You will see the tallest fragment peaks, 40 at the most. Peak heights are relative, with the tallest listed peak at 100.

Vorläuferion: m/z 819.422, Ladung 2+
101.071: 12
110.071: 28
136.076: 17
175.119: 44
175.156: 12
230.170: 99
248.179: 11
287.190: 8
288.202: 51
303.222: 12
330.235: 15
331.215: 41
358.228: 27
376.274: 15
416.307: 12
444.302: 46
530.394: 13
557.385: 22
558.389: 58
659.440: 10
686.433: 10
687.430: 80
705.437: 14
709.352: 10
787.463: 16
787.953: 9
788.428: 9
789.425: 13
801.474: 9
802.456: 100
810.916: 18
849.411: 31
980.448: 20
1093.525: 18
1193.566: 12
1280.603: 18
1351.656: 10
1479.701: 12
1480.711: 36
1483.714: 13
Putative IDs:
- [TMT6plex]-QSSSTEMLQEIR (99%)
Modifications: a TMT 6/10/11-plex tag on the N-terminus | Species: Gallus gallus | Measured neutral mass: 1636.829 Da | Residues the ladder does not order: S3-E6, Q9-E10
Identified fragments: [(101.07, "Q immonium"), (175.12, "y1"), (230.17, "tag ion"), (288.20, "y2"), (330.24, "a1"), (358.23, "b1"), (789.43, "y6"), (810.92, "p-NH3(2+)"), (849.41, "b6"), (980.45, "b7"), (1093.53, "b8"), (1193.57, "y10"), (1280.60, "y11")]

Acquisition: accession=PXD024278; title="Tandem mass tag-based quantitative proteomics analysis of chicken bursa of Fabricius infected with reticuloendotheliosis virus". Sample from Gallus gallus. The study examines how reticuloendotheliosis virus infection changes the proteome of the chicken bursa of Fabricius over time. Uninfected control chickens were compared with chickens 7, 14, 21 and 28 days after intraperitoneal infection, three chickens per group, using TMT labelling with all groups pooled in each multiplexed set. Conditions of this sample: strain: specific-pathogen-free chicken; material: bursa of Fabricius; fraction: 5. The protease here was trypsin. Tandem mass spectra were obtained on Q Exactive Plus by means of HCD fragmentation.